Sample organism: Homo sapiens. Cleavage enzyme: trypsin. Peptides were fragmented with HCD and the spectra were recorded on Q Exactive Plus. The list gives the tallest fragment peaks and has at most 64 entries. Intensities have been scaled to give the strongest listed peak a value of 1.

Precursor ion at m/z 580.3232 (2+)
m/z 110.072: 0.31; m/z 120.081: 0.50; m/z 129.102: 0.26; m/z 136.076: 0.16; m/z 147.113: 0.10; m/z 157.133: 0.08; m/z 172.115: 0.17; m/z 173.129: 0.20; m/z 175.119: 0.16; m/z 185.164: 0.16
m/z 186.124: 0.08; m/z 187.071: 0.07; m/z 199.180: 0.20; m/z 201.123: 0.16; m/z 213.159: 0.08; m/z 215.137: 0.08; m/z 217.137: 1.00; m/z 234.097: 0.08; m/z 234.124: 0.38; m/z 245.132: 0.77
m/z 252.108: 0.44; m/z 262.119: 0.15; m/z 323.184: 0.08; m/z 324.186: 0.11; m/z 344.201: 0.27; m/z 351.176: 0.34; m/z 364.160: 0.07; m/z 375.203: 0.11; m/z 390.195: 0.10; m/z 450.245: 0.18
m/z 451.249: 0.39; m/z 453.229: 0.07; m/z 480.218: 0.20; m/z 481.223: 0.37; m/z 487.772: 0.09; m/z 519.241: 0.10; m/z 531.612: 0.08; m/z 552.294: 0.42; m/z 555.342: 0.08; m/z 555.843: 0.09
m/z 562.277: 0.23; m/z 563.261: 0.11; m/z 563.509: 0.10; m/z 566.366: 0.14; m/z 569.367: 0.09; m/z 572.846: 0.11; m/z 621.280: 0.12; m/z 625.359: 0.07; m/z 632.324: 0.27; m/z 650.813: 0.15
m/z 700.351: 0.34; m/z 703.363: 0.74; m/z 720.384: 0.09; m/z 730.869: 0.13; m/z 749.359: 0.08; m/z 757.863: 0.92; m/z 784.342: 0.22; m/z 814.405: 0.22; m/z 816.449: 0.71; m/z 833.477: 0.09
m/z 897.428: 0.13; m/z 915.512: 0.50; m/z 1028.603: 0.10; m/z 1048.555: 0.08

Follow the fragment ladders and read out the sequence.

The precursor is at m/z 580.3232, its charge is 2+, and its neutral mass is 1158.632 Da.

y-ion ladder, read starting at the C-terminus, from H2O plus a proton (19.018):
y1 147.113: +128.095 = K
y3 390.195: +243.082 = a mass that would fit D + Q, or E + N, or G + W
y4 519.241: +129.046 = E
y5 632.324: +113.083 = L/I
y6 703.363: +71.039 = A
y7 816.449: +113.086 = L/I
y8 915.512: +99.063 = V
y9 1028.603: +113.091 = L/I
The gap from the last y ion to the whole peptide (MH+) is 131.04, which corresponds to M

b ions read from the N-terminal end; the starting point is a proton (1.007):
b2 245.132: +244.125 = a mass that would fit F + P, or L/I + M
b3 344.201: +99.069 = V

From these steps alone: MLVLALE[gap 243.082]K. L = Leu or Ile.

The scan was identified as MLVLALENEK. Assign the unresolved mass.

- NE: calculated 243.086, observed 243.082
The whole peptide comes to 1158.632 Da, against 1158.632 measured.

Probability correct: 0.99
Assigned peaks:
y1 147.113
y3 390.195
y4 519.241
y5 632.324
y6 703.363
y7 816.449
y8 915.512
y9 1028.603
b2 245.132
b3 344.201
y1-H2O 129.102
a2 217.137